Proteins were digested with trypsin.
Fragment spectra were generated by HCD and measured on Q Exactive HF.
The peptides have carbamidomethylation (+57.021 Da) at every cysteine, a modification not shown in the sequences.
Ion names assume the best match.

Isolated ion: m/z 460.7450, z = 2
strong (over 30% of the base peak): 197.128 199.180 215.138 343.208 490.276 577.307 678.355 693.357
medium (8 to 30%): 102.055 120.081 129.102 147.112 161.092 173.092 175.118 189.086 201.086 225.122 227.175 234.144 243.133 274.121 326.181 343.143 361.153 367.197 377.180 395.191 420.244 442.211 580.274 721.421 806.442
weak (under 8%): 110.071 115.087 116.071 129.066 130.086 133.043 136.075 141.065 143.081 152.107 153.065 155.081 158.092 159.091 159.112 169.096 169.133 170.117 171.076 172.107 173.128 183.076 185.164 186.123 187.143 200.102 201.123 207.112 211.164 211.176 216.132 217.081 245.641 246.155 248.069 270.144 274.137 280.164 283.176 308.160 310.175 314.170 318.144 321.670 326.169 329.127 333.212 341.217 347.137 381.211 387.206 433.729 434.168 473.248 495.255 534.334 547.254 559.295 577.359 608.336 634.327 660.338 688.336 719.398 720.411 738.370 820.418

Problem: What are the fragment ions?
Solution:
175.118	y1
246.155	y2
343.208	y3
490.276	y4
245.641	y4++
577.307	y5
678.355	y6
243.133	b2
158.092	y1-NH3
326.181	y3-NH3
473.248	y4-NH3
559.295	y5-H2O
660.338	y6-H2O
225.122	b2-H2O
326.169	b3-H2O
102.055	a1
215.138	a2
161.092	TS-CO internal
169.096	PA internal
171.076	TS-H2O internal
189.086	TS internal
120.081	immonium F

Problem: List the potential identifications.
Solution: ELTSFPAR (99%)

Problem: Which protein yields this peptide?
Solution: Reticulon-like protein (LOC116292711, A0A6P8HLT4, Actinia tenebrosa), residues 88 to 95.

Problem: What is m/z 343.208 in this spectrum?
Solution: m/z 343.208 corresponds to y3, i.e. the last 3 residues (PAR), charge 1+.

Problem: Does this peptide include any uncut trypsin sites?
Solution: There are none.

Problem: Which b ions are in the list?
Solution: b2.